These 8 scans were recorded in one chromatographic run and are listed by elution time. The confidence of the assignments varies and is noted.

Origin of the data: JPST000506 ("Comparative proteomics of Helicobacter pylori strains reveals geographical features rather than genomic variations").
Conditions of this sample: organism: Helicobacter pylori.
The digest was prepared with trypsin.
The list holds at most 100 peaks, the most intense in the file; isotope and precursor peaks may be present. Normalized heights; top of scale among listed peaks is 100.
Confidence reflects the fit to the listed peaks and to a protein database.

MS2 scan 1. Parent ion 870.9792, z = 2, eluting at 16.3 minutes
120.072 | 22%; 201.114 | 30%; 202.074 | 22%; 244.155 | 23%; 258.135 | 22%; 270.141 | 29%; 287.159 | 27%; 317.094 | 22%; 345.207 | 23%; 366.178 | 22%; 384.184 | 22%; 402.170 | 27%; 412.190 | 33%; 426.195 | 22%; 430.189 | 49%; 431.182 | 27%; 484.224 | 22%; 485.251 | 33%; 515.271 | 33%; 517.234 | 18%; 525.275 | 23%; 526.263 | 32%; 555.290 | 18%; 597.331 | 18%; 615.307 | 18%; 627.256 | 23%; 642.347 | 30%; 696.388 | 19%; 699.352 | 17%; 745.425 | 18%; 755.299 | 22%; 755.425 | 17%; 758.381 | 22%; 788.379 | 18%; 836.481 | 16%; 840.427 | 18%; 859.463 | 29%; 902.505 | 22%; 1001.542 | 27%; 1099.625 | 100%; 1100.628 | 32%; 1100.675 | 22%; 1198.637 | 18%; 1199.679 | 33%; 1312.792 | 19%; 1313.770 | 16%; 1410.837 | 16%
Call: SGGIDLVVVDSVAALTPK
Match confidence: 0.60
Peak annotations: 1099.625 y11, 430.189 b5, 412.190 b5-H2O, 1100.628 y11 isotope, 642.347 b7, 345.207 y3, 525.275 b6-H2O

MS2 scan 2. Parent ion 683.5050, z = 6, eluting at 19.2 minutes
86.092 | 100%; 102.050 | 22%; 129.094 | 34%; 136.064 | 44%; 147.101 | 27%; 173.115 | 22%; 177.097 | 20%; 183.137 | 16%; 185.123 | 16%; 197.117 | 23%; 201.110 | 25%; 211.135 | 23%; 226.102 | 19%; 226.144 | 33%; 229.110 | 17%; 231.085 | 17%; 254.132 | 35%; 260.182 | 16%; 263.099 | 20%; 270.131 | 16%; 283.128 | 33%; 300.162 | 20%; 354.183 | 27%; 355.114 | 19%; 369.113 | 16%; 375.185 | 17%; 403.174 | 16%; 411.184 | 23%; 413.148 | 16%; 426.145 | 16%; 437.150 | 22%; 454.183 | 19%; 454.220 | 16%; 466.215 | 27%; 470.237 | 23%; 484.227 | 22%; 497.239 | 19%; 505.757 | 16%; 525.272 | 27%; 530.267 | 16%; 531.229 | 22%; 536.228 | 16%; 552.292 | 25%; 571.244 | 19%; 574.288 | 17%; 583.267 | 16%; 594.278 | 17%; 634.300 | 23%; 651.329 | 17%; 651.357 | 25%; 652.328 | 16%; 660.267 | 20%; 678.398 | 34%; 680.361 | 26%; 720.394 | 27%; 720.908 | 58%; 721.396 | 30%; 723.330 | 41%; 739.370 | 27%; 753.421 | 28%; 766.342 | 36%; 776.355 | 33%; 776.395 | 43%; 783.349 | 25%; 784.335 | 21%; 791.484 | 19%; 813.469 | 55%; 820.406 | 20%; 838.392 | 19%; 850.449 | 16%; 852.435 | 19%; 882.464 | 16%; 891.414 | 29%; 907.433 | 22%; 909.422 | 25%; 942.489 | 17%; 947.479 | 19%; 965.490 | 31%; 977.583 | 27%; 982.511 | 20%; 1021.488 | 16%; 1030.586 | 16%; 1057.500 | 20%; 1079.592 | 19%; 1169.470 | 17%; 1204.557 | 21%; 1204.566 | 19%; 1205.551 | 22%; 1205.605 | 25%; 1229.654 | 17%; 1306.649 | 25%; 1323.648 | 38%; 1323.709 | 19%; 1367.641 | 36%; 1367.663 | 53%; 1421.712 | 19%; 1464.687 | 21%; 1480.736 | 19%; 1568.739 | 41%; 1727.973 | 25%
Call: EEPKQEPAPVVEEKPAVESGTIIASIYFDFDKYEIK
Match confidence: 0.70
Alternative assignments: EEPKQEPAPVVEEKPAIESGTIIASVYFDFDKYEIK, 0.15
Peak annotations (best match): 723.330 b6-H2O, 1367.641 y10, 891.414 b8-H2O, 909.422 b8, 552.292 y4, 411.184 b7-NH3 2+, 1057.500 y8, 838.392 b7, 1204.566 y9, 1480.736 y11, 594.278 b5-H2O, 942.489 y7, 1229.654 b23 2+

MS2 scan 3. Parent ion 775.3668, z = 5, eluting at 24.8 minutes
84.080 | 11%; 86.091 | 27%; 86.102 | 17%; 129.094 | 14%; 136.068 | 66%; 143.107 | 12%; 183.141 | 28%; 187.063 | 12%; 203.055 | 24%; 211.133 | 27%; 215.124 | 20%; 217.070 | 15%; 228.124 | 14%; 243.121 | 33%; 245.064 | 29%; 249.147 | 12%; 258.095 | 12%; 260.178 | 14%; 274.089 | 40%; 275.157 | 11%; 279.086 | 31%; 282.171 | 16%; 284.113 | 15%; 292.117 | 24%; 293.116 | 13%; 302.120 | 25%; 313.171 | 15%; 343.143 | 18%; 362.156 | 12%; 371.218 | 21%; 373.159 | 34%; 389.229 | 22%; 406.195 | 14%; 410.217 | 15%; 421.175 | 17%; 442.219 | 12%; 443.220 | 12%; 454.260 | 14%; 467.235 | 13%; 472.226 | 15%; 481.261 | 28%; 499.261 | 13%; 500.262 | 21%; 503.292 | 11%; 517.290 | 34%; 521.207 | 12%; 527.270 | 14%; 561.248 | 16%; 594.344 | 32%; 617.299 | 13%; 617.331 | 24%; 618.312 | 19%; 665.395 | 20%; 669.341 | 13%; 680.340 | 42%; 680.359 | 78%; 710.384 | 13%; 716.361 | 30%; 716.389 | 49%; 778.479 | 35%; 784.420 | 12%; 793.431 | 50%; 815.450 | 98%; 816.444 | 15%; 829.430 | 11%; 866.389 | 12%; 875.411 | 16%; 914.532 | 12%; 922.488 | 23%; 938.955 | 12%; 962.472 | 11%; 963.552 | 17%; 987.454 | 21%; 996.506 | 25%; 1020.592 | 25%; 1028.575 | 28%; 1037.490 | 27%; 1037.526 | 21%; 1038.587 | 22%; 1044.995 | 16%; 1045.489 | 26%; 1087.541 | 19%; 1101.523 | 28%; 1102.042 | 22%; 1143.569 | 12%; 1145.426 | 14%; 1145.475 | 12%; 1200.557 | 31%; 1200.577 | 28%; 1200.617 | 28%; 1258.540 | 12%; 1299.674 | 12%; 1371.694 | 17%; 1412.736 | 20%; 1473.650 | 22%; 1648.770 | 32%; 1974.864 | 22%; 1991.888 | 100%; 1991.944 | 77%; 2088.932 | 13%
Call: IEYLNTLSHHYYNLDDPIVSDAVYDELYQELK
Match confidence: 0.90
Chemical formula: C177H258N40O58
Bonds covered: 13 of 31
Peak annotations: 1991.888 b16, 680.359 y5, 793.431 y6, 517.290 y4, 1648.770 b13, 716.361 b6-H2O, 1101.523 b18 2+, 1200.577 y9, 1045.489 b17 2+ isotope, 922.488 y7, 1974.864 b16-NH3, 500.262 y4-NH3, 1037.526 y8, 987.454 b16-H2O 2+, 1371.694 b11, 1044.995 b17 2+, 527.270 b9-H2O 2+, 406.195 b3, 2088.932 b17, 362.156 int. SHH, 938.955 b15 2+, 84.080 immonium K-NH3, 829.430 b7-H2O
Likely interfering peptide: APLAQIAINAGYDGGVVVNEVQK, 3+, precursor 776.07. Ions: 665.395 b7, 716.389 y6, 778.479 b8, 914.532 y8, 1028.575 y10

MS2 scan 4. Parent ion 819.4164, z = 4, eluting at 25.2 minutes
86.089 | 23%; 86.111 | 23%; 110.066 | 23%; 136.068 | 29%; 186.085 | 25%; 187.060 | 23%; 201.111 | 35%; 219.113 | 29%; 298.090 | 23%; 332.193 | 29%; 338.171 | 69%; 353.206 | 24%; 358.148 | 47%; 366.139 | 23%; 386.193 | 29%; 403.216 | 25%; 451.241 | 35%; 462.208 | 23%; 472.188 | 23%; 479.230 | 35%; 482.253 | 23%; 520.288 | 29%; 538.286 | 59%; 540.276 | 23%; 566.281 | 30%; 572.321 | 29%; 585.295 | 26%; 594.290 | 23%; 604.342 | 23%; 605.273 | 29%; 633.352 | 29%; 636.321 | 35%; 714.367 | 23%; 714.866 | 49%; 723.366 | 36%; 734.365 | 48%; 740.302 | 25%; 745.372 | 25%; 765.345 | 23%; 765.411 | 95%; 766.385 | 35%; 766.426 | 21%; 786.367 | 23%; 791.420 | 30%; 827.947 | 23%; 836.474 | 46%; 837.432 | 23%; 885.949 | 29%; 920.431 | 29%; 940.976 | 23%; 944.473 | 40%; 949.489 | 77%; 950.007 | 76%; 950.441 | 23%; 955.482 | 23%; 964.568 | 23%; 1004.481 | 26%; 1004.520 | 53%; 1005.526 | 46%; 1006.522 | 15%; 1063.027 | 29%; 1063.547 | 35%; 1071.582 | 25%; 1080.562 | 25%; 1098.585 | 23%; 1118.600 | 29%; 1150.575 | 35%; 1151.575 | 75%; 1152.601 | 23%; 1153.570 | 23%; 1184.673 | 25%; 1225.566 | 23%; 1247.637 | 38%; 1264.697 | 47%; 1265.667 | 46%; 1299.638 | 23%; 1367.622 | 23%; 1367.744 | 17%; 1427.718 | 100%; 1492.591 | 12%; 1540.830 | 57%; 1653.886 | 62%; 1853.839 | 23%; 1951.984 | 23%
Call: LSHLSLNAQDANLEDLLYLFNRPAYANAK
Match confidence: 0.90
Chemical formula: C147H228N40O45
Bonds covered: 14 of 28
Peak annotations: 1427.718 y12, 765.411 b7, 949.489 y16 2+, 1151.575 y10, 1653.886 y14, 538.286 b5, 1540.830 y13, 1004.520 y9, 1264.697 y11, 836.474 b8, 1005.526 y9 isotope, 1247.637 y11-NH3, 1150.575 b11, 566.281 y5, 332.193 y3, 520.288 b5-H2O, 745.372 b14-NH3 2+, 940.976 y16-NH3 2+, 1098.585 y19 2+, 540.276 b10 2+, 714.367 y12 2+, 837.432 y22 3+, 1006.522 y9 2nd isotope

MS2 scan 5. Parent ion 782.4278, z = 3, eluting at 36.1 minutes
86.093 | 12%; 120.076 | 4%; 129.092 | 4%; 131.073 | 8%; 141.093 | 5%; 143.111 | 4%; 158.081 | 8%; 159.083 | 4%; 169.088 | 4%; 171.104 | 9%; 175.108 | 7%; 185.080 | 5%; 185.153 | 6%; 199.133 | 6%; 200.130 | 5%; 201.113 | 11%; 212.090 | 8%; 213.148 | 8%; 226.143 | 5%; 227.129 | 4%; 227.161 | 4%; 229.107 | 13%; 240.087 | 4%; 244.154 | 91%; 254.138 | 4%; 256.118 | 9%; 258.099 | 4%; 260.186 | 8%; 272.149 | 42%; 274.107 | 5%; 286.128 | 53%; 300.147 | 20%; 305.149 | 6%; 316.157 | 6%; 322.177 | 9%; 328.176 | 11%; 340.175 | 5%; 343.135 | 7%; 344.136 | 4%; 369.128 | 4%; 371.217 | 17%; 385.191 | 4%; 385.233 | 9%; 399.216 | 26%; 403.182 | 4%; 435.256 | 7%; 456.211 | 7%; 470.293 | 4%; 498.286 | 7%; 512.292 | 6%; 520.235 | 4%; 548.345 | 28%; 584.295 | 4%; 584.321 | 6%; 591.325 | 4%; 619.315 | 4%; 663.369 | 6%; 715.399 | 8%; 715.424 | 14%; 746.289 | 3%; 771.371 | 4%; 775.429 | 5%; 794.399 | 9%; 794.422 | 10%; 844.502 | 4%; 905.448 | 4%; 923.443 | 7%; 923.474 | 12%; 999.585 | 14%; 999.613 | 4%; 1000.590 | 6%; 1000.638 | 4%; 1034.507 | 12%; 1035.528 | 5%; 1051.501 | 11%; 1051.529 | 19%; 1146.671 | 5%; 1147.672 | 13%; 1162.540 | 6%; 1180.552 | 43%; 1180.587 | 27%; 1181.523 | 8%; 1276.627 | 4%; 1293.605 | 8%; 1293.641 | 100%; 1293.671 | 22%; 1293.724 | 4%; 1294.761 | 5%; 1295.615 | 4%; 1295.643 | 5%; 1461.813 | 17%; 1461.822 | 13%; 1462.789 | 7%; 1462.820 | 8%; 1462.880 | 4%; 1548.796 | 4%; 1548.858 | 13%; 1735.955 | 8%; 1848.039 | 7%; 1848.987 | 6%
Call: VADLVLWSPAFFGVKPNMIIK
Match confidence: 0.90
Chemical formula: C114H177N25O26S
Bonds covered: 8 of 20
Peak annotations: 244.154 y4-NH3 2+, 399.216 b4, 715.424 y6, 1461.822 y13, 1548.858 y14, 1462.820 y13 isotope, 1848.039 y16, 498.286 b5, 1146.671 y10, 1293.724 y11, 999.613 y9, 470.293 a5

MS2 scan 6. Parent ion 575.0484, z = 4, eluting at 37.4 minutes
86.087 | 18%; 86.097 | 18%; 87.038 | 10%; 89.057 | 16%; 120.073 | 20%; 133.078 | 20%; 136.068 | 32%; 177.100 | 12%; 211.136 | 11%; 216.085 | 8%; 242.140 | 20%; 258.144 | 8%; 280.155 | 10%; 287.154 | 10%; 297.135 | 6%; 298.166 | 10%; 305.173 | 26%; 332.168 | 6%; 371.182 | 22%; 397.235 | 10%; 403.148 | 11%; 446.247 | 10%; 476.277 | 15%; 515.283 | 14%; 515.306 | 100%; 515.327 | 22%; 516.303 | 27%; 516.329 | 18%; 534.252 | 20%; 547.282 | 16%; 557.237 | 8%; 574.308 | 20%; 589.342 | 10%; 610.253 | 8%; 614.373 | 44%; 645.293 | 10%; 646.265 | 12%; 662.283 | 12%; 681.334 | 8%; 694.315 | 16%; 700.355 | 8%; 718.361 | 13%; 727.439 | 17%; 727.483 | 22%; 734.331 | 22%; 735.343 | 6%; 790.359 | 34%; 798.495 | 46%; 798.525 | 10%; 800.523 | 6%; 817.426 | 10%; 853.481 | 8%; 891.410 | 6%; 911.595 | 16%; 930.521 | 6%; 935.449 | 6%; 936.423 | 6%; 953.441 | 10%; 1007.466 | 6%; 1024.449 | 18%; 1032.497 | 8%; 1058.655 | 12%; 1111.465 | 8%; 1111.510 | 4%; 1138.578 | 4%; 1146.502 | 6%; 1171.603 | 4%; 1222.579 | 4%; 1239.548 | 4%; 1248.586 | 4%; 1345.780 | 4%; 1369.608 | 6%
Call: LQEYQQYASQFLALVPLSAK
Match confidence: 0.90
Chemical formula: C107H165N25O31
Bonds covered: 9 of 19
Peak annotations: 798.495 y8, 790.359 b6, 515.327 y5, 727.483 y7, 534.252 b4, 86.097 immonium L/I, 911.595 y9, 1058.655 y10, 645.293 b5-NH3, 953.441 b7, 1007.466 b8-NH3, 1369.608 b11-NH3, 936.423 b7-NH3, 1111.510 b9, 1239.548 b10

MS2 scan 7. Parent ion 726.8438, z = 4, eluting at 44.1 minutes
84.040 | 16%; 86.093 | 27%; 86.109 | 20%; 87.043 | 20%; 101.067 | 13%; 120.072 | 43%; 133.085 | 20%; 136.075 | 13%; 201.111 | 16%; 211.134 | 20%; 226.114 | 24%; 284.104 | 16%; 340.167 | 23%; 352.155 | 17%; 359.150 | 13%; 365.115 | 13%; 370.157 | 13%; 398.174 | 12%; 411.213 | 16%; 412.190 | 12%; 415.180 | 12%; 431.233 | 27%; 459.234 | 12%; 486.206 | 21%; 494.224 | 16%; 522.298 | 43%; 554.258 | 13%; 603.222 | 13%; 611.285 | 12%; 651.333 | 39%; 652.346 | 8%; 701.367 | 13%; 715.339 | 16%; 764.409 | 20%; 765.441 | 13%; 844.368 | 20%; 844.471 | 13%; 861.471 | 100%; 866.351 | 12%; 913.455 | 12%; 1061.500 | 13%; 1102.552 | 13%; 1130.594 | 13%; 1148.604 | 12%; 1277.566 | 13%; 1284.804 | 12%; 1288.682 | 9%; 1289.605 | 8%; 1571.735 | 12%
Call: IDIEGAWQFPQGGIDEGETPLEALYR
Match confidence: 0.60
Peak annotations: 861.471 y7, 522.298 y4, 651.333 y5, 431.233 y7 2+, 86.093 immonium L/I, 764.409 y6, 844.471 y7-NH3, 136.075 immonium Y, 1130.594 y10-H2O, 415.180 int. DIEG, 913.455 b8, 1148.604 y10

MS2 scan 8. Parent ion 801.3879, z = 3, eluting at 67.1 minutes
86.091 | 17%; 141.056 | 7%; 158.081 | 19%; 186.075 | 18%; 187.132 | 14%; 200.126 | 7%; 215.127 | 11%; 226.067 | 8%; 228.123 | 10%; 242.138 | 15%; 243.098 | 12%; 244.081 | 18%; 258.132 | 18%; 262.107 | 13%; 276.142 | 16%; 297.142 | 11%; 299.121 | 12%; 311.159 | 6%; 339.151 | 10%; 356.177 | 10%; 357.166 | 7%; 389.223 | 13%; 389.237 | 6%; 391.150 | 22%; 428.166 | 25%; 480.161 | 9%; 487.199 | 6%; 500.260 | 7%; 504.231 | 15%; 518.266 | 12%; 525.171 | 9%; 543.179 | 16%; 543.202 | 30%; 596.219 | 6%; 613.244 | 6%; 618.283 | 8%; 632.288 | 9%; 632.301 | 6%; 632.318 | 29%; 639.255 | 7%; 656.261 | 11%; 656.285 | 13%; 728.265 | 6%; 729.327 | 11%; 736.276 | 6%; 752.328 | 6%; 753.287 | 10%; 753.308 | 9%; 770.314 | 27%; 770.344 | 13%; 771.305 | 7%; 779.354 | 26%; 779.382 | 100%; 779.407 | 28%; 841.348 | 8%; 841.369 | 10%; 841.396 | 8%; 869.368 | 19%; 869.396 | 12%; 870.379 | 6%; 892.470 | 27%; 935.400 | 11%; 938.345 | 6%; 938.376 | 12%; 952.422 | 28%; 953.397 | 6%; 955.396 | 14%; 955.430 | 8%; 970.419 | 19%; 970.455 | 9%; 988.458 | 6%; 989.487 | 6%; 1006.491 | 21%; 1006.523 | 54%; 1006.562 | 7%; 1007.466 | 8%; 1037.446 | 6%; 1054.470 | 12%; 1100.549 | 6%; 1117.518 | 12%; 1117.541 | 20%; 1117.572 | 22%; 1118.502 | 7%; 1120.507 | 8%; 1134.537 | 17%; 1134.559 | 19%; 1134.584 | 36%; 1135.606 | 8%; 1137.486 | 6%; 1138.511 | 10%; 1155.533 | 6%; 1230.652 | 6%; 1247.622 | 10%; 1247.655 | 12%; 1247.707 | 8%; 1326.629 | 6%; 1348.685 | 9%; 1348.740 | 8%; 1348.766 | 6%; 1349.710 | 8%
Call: NAPSNEDLNVTLQNIFNEIEK
Match confidence: 0.99
Chemical formula: C103H164N28O38
Bonds covered: 12 of 20
Peak annotations: 779.382 y6, 1006.523 y8, 1134.584 y9, 543.202 int. PSNED, 632.318 y5, 892.470 y7, 1117.541 y9-NH3, 955.396 b9, 656.285 int. PSNEDL, 1054.470 b10, 1247.655 y10, 938.376 b9-NH3, 841.369 b8, 1138.511 b11-NH3, 1348.685 y11, 500.260 y4-H2O, 1137.486 b11-H2O, 728.265 b7, 596.219 b6-NH3, 1155.533 b11, 1037.446 b10-NH3, 1230.652 y10-NH3, 613.244 b6, 1100.549 y19-NH3 2+, 389.237 y3, 989.487 y8-NH3